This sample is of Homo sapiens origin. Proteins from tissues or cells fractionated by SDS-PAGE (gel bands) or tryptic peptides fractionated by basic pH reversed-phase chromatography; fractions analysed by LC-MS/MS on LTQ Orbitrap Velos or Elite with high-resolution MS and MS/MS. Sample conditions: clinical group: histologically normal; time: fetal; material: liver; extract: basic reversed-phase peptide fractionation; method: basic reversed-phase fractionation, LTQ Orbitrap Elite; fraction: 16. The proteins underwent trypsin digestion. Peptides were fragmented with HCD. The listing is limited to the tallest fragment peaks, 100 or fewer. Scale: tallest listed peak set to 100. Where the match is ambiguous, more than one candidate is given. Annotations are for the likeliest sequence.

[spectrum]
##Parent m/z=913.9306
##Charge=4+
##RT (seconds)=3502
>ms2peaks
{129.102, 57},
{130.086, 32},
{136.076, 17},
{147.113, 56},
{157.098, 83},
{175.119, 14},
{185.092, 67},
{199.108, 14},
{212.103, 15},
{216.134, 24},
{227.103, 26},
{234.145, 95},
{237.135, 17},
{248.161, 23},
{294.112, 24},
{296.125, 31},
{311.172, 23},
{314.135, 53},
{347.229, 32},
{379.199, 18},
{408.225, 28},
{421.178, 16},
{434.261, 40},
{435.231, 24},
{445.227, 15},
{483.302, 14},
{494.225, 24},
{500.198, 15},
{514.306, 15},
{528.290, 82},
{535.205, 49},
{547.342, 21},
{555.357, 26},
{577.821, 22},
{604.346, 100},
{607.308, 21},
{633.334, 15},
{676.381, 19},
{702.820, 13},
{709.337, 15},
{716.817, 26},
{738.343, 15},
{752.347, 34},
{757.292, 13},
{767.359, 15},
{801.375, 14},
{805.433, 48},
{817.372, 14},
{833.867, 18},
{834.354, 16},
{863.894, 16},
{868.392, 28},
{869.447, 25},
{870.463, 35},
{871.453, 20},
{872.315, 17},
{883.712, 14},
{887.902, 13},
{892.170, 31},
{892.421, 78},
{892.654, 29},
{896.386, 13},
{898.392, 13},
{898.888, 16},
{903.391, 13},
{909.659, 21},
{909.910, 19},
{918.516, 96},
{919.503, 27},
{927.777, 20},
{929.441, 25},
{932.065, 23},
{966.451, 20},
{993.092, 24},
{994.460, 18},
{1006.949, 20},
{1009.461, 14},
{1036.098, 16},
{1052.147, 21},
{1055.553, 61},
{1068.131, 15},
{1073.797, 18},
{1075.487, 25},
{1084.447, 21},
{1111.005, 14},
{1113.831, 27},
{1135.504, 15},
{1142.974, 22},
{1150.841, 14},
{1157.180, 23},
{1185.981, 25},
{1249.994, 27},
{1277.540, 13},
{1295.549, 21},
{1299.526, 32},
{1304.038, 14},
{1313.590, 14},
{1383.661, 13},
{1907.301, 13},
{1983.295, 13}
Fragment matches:
* 147.11 = y1 +K
* 234.15 = y2 +S
* 347.23 = y3 +L
* 434.26 = y4 +S
* 547.34 = y5 +L
* 676.38 = y6 +E
* 805.43 = y7 +E
* 918.52 = y8 +L
* 1055.55 = y9 +H
* 528.29 = y9++
* 577.82 = y10++ +V
* 929.44 = y16++
* 1111.01 = y19++ +AYE
* 927.78 = y24+++
* 1113.83 = y29+++
* 892.17 = y31++++ +PE
* 185.09 = b2 +SP
* 314.14 = b3 +E
* 500.20 = b5 +GE
* 757.29 = b7 +QE
* 872.32 = b8 +D
* 716.82 = b13++
* 752.35 = b14++ +A
* 833.87 = b15++ +Y
* 898.39 = b16++ +E
* 993.09 = b26+++
* 1036.10 = b27+++ +E
* 1073.80 = b28+++ +L
* 129.10 = y1-H2O
* 130.09 = y1-NH3
* 216.13 = y2-H2O
* 633.33 = y11-H2O++
* 296.13 = b3-H2O
* 1075.49 = b19-H2O++
* 157.10 = a2
* 909.66 = parent-NH3++++
* 199.11 = PE-CO internal
* 227.10 = PE internal
* 237.14 = VH internal
* 136.08 = imm(Y)
* 892.42 = y31++++ isotope
* 898.89 = b16++ isotope
* 909.91 = parent-NH3++++ isotope
Top candidate: SPEGEQEDRPGLHAYEKEDSDEVHLEELSLSK
Chance of being right: 99%
Mods: none
Chemical formula: C154H238N42O61
Theoretical neutral mass: 3651.6813 Da
Precursor mass error: +3.3 ppm
Intensity explained: 55%
Bonds covered: 20 of 31
Protein's organism: Homo sapiens
Neutral mass: 3651.693 Da